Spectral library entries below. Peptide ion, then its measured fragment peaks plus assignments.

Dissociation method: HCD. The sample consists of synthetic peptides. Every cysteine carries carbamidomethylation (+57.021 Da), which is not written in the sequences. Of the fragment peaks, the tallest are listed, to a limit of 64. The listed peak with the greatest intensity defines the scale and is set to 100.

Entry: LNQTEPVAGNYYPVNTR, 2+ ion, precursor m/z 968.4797
140.176 5
147.401 7
147.408 6
147.414 9
147.425 9
147.431 9
147.437 6
147.461 5
147.468 6
209.055 5
210.936 5
228.134 5 b2
265.781 5
270.450 5
332.656 5
341.094 6
348.220 5
356.192 8 b3
377.105 5
390.209 6 y3
432.117 5
439.229 5 b4-H2O
475.254 5
508.138 6
538.208 5
568.271 11 b5-H2O
571.565 5
586.282 14 b5
586.331 31 y5
642.145 6
675.843 11 y12^2+
749.393 14 y6
782.402 7 b7
854.916 6 y15^2+
884.183 5
890.669 6
894.388 6
900.918 7
901.145 5
912.453 9 y7
927.932 18
932.311 6
959.477 8 prec-H2O^2+
970.376 5
1006.681 5
1026.491 5 y8
1058.415 5
1083.513 25 y9
1088.278 5
1153.253 5
1154.559 24 y10
1178.613 6
1232.013 6
1313.304 5
1350.677 100 y12
1376.729 5
1387.629 5
1401.396 5
1479.714 12 y13
1531.495 6
1564.491 5
1571.465 5
1670.378 5
1805.937 5
Probability: 0.99